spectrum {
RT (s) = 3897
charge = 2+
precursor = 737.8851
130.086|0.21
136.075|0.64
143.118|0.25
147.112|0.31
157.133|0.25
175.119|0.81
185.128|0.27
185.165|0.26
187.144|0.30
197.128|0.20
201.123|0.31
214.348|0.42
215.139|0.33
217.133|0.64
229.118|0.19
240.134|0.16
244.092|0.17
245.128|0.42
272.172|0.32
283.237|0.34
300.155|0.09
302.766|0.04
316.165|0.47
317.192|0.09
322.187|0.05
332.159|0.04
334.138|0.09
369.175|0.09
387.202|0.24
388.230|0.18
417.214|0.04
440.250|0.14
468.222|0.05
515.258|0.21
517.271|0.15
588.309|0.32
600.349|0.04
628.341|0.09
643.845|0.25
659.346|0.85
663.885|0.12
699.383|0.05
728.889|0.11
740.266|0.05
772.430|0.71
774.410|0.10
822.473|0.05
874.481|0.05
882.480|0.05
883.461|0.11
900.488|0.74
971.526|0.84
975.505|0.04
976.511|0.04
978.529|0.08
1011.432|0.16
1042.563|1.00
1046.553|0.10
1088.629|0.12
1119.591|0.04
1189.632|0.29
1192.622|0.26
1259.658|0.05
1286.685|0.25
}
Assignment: STPFAAQLAAEAAAR (prob. 0.99)
Modifications: none; Formula: C64H103N19O21; Theoretical neutral mass: 1473.7576 Da; Explained intensity: 59%; Cleavages seen: 12 of 14; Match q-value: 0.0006
Fragment ions:
175.119  y1
317.192  y3
388.230  y4
517.271  y5
588.309  y6
659.346  y7
772.430  y8
900.488  y9
971.526  y10
1042.563  y11
1189.632  y12
1286.685  y13
643.845  y13 2+
882.480  y9-H2O
883.461  y9-NH3
157.133  internal LA-CO
185.128  internal LA
217.133  internal PF-CO
245.128  internal PF
316.165  internal PFA
387.202  internal PFAA
417.214  internal TPFA
515.258  internal PFAAQ
628.341  internal PFAAQL

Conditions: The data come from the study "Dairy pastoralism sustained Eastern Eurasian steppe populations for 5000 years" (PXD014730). The digestion used trypsin. Measured on Q Exactive.